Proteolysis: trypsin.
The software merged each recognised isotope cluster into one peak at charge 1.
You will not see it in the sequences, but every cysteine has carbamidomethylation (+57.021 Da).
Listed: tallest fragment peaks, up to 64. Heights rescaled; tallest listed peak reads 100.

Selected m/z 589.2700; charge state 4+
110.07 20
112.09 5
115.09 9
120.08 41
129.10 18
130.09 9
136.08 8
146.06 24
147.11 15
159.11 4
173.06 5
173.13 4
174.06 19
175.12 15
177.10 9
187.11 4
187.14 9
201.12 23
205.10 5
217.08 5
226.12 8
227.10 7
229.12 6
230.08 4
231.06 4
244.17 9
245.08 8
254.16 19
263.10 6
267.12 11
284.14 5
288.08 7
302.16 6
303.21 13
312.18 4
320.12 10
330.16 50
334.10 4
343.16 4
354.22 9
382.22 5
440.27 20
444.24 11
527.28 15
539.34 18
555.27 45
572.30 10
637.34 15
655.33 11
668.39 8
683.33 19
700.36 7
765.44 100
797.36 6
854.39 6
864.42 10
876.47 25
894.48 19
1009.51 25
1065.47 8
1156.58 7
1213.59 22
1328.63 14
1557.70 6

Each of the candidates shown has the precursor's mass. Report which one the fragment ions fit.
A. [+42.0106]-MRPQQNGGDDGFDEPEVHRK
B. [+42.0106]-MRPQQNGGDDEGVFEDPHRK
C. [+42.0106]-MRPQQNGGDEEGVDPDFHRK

Answer: A

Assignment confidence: very high
Identified fragments: 147.11 is y1 | 303.21 is y2 | 440.27 is y3 | 539.34 is y4 | 668.39 is y5 | 765.44 is y6 | 894.48 is y7 | 1009.51 is y8 | 1156.58 is y9 | 1213.59 is y10 | 1328.63 is y11 | 1557.70 is y14 | 174.06 is b1 | 330.16 is b2 | 555.27 is b4 | 683.33 is b5 | 797.36 is b6 | 854.39 is b7 | 129.10 is y1-H2O | 130.09 is y1-NH3 | 876.47 is y7-H2O | 146.06 is a1 | 302.16 is a2 | 527.28 is a4 | 655.33 is a5 | 173.06 is internal-GD | 177.10 is internal-GF-CO | 201.12 is internal-EV-CO | 205.10 is internal-GF | 217.08 is internal-DE-CO | 226.12 is internal-PQ | 227.10 is internal-EP | 229.12 is internal-EV | 230.08 is internal-GGD | 231.06 is internal-DD | 245.08 is internal-DE | 254.16 is internal-RP | 263.10 is internal-FD | 288.08 is internal-GDD | 320.12 is internal-DGF | 382.22 is internal-RPQ | 110.07 is imm. H | 112.09 is imm. R-NH3 | 120.08 is imm. F